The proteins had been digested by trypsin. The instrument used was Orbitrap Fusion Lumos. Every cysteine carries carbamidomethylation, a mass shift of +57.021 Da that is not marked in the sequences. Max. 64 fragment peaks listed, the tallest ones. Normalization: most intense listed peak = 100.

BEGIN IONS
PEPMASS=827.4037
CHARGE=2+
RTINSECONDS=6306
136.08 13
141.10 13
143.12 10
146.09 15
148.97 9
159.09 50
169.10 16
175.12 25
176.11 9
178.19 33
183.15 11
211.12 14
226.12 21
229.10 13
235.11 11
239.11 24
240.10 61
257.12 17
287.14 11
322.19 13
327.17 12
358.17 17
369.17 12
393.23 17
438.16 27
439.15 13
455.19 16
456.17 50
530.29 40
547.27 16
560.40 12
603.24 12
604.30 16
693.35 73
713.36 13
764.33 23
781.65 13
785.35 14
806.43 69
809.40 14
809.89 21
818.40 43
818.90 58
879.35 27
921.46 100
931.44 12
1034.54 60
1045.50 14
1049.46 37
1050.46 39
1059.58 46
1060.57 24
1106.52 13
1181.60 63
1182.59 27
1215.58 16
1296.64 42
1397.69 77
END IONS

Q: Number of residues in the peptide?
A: Its length is 13 residues.

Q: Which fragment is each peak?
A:
mz,ion
175.12,y1+ +R
322.19,y2+ +F
393.23,y3+ +A
530.29,y4+ +H
693.35,y5+ +Y
806.43,y6+ +I
921.46,y7+ +D
1034.54,y8+ +L
1181.60,y9+ +F
1296.64,y10+ +D
1397.69,y11+ +T
257.12,b2+ +QQ
358.17,b3+ +T
239.11,b2-H2O+
240.10,b2-NH3+
455.19,b4-H2O+
456.17,b4-NH3+
603.24,b5-NH3+
1106.52,b9-H2O+
818.40,p-H2O++
818.90,p-NH3++
136.08,imm Y

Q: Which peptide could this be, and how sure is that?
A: QQTDFLDIYHAFR
Probability correct: 99%

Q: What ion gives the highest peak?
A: At m/z 921.46 the ion is y7+, which denotes the last 7 residues (DIYHAFR), charge 1+.

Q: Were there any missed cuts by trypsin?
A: No site was missed.